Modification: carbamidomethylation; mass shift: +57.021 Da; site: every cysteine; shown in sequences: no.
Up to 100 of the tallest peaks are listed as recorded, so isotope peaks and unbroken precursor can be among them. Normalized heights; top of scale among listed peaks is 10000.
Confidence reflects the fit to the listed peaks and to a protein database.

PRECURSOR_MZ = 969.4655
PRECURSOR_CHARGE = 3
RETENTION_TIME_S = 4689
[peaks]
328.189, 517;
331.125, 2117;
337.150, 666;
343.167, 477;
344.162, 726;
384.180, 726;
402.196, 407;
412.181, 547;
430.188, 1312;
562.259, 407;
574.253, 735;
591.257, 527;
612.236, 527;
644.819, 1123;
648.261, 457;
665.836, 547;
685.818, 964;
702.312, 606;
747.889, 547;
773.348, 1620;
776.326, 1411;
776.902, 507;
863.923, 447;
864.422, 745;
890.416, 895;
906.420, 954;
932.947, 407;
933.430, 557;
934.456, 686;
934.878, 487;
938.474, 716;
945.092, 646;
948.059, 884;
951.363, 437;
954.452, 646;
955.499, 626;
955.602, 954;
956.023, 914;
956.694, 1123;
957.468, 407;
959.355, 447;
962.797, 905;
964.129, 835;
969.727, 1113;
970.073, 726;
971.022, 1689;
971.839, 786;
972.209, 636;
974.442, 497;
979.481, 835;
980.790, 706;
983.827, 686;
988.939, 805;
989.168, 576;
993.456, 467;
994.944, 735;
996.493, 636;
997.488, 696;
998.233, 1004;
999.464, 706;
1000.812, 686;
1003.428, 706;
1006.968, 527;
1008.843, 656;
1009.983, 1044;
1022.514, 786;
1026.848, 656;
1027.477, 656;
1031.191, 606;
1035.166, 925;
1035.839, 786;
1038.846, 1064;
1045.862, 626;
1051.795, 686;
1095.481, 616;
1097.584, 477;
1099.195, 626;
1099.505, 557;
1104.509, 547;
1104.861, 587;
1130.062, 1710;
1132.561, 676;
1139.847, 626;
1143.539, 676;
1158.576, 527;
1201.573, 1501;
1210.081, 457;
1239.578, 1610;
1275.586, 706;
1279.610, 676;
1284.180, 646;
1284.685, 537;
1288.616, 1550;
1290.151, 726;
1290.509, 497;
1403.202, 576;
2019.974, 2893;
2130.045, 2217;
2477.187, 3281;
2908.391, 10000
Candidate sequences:
- SGGEVSMQIGSFAYYKPAFDFYGGLSK	60%
- none of these	40%
Ions assigned: 331.125 -> b4; 402.196 -> a5; 412.181 -> b5-H2O; 430.188 -> b5; 648.261 -> b7; 776.326 -> b8; 863.923 -> y15 2+; 864.422 -> y15 2+ isotope; 1104.509 -> y10; 1130.062 -> y20 2+; 1201.573 -> y11; 1279.610 -> y23-H2O 2+; 1288.616 -> y23 2+; 2477.187 -> y22

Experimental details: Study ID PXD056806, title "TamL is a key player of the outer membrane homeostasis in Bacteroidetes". Species of origin: Flavobacterium johnsoniae. Sample conditions: medium: CYE medium. The digesting enzyme was trypsin. The spectra were recorded on timsTOF Pro.